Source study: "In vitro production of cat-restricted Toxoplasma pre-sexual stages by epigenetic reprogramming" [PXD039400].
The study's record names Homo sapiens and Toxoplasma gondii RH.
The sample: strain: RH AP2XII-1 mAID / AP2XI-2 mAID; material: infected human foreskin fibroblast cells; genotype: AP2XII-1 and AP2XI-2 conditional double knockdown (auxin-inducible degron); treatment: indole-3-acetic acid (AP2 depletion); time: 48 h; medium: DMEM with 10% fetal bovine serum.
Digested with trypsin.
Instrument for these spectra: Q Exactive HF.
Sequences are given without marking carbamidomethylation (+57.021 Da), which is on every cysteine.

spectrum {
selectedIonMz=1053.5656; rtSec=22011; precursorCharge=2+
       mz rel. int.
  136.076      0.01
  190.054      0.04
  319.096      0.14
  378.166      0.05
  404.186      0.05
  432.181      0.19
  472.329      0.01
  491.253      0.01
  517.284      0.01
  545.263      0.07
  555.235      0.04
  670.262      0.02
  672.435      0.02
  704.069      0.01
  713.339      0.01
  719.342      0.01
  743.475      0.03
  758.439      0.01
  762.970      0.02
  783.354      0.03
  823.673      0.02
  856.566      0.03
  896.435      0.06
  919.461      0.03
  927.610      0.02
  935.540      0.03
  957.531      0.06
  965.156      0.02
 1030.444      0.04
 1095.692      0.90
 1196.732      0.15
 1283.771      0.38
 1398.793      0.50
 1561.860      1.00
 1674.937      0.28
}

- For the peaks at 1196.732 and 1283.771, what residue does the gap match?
  Taking the difference yields 87.039, in agreement with serine (S), residue mass 87.032.

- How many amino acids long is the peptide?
  The peptide has 19 residues.

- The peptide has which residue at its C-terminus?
  R, arginine.

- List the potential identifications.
  (+42.01)-M(+15.99)ELIYDSTPAALATVLLAR [confident]

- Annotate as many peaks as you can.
  imm. Y (136.076), b1 (190.054), b2 (319.096), a3 (404.186), b3 (432.181), y4 (472.329), b4 (545.263), y6 (672.435), y7 (743.475), y8 (856.566), y9 (927.610), y11 (1095.692), y12 (1196.732), y13 (1283.771), y14 (1398.793), y15 (1561.860), y16 (1674.937)

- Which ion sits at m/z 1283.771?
  m/z 1283.771 corresponds to y13, i.e. the last 13 residues (STPAALATVLLAR), charge 1+.

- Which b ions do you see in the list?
  b1, b2, b3 and b4.